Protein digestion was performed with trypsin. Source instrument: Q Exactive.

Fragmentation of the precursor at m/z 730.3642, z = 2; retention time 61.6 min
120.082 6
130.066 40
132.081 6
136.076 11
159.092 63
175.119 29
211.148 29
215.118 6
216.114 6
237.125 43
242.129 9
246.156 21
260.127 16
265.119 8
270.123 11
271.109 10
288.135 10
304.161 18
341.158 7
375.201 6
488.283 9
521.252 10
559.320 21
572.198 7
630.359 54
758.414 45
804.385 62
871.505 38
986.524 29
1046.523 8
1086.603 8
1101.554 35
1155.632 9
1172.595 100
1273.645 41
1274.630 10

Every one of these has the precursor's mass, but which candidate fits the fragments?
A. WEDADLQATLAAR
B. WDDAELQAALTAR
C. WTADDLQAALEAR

Selected: C, WTADDLQAALEAR.

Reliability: 0.99
Peaks accounted for: y1 at 175.119, y2 at 246.156, y3 at 375.201, y4 at 488.283, y5 at 559.320, y6 at 630.359, y7 at 758.414, y8 at 871.505, y9 at 986.524, y10 at 1101.554, y11 at 1172.595, y12 at 1273.645, b2 at 288.135, b2-18 at 270.123, b3-18 at 341.158, imm(W) at 159.092